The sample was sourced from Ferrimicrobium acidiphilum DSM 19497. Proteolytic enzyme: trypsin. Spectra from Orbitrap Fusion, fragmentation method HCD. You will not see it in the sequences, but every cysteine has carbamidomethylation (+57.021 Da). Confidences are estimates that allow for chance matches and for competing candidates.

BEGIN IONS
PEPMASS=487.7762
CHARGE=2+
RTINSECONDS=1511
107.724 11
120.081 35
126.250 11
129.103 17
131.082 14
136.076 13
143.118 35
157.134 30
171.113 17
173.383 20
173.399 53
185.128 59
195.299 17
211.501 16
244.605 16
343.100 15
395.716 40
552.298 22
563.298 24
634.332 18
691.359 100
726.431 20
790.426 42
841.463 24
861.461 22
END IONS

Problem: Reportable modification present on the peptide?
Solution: Yes, specifically oxidation on M7.

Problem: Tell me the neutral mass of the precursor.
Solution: From (m/z − 1.00728) × 2 we get 973.538 Da.

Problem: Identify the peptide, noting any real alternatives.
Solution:
  LAVGAGM(ox)LAR | confident, 99%

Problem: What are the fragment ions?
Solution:
| m/z | ion |
|---|---|
| 143.118 | int AV-CO |
| 157.134 | a(2) |
| 171.113 | int AV |
| 185.128 | b(2) |
| 395.716 | y(8) 2+ |
| 563.298 | y(5) |
| 634.332 | y(6) |
| 691.359 | y(7) |
| 726.431 | y(8)-CH4SO |
| 790.426 | y(8) |
| 861.461 | y(9) |

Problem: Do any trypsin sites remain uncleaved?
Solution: Zero missed sites.